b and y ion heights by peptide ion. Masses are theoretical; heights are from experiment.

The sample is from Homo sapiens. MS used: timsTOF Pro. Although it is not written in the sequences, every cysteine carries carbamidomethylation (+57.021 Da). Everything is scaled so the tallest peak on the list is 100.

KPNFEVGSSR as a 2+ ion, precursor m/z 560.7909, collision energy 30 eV
262.151 (rel. int. 68) (y2)
406.204 (rel. int. 48) (y4)
487.266 (rel. int. 26) (b4)
505.273 (rel. int. 40) (y5)
634.315 (rel. int. 39) (y6)
781.384 (rel. int. 50) (y7)
895.427 (rel. int. 77) (y8)
946.463 (rel. int. 36) (b9)
992.480 (rel. int. 100) (y9)

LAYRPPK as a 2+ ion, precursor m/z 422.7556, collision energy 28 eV
341.218 (rel. int. 24) (y3)
504.293 (rel. int. 19) (b4)
601.346 (rel. int. 25) (b5)
660.383 (rel. int. 100) (y5)
731.420 (rel. int. 81) (y6)

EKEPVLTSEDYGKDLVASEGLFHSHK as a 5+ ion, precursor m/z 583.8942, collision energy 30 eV
328.169 (rel. int. 37) (y5^2)
371.204 (rel. int. 100) (y3)
387.187 (rel. int. 38) (b3)
477.743 (rel. int. 58) (y8^2)
484.240 (rel. int. 37) (b4)
508.263 (rel. int. 26) (y4)
521.259 (rel. int. 53) (y9^2)
556.778 (rel. int. 60) (y10^2)
583.309 (rel. int. 36) (b5)
646.306 (rel. int. 30) (b11^2)
655.331 (rel. int. 32) (y5)
768.415 (rel. int. 5) (y6)
796.378 (rel. int. 57) (b14^2)
812.926 (rel. int. 40) (y15^2)
825.437 (rel. int. 51) (y7)
884.472 (rel. int. 25) (b8)
954.479 (rel. int. 49) (y8)
1016.492 (rel. int. 50) (y18^2)
1041.511 (rel. int. 35) (y9)
1211.617 (rel. int. 21) (y11)

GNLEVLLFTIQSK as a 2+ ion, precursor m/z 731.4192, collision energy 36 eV
234.145 (rel. int. 12) (y2)
285.156 (rel. int. 45) (b3)
362.203 (rel. int. 28) (y3)
414.198 (rel. int. 26) (b4)
475.287 (rel. int. 27) (y4)
513.267 (rel. int. 82) (b5)
576.335 (rel. int. 100) (y5)
626.351 (rel. int. 57) (b6)
723.404 (rel. int. 87) (y6)
739.435 (rel. int. 29) (b7)
836.488 (rel. int. 36) (y7)
886.503 (rel. int. 18) (b8)
949.572 (rel. int. 49) (y8)
1048.640 (rel. int. 26) (y9)
1177.683 (rel. int. 32) (y10)
1290.767 (rel. int. 34) (y11)